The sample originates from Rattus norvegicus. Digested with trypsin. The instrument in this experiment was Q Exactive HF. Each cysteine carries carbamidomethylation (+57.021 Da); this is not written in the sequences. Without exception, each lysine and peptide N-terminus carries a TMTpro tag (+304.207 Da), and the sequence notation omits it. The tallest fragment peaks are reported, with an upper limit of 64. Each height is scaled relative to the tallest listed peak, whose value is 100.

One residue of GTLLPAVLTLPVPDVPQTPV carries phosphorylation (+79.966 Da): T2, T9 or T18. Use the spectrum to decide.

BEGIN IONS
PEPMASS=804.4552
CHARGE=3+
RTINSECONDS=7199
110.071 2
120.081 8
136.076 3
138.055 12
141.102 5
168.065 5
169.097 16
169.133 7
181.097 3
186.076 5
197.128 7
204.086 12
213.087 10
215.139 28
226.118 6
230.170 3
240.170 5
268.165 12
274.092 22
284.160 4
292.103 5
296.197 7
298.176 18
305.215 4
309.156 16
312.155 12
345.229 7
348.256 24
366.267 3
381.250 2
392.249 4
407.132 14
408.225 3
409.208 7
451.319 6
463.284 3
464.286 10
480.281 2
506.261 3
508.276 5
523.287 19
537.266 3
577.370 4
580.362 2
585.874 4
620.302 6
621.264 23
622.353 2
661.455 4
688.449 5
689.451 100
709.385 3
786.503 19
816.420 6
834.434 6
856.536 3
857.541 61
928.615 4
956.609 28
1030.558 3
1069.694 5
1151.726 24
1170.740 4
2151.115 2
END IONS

The residue carrying it is T18: GTLLPAVLTLPVPDVPQT[Phospho]PV. There is a fit between y5 at 621.264 and b9 at 1170.740 and T18, and none between y5 at 621.264 and b9 at 1170.740 and T9. Compatible with b4 at 689.451, b6 at 857.541 and b7 at 956.609: T18. Not compatible: T2.

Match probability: 99%
Annotated peaks: internal-PA-CO at 141.102 | internal-PA at 169.097 | y2-H2O at 197.128 | internal-PD at 213.087 | y2 at 215.139 | internal-PQ at 226.118 | internal-PAV at 268.165 | y3-H3PO4 at 298.176 | tag ion at 305.215 | internal-VPD at 312.155 | internal-LPAV at 381.250 | internal-PQT[Phospho] at 407.132 | internal-PVPD at 409.208 | b2 at 463.284 | internal-PVPDV at 508.276 | y5-H3PO4 at 523.287 | internal-PDVPQ at 537.266 | y5 at 621.264 | y6-H3PO4 at 622.353 | a4 at 661.455 | b4 at 689.451 | b5 at 786.503 | y8-H3PO4 at 834.434 | b6 at 857.541 | a7 at 928.615 | b7 at 956.609 | y10-H3PO4 at 1030.558 | b8 at 1069.694 | b9 at 1170.740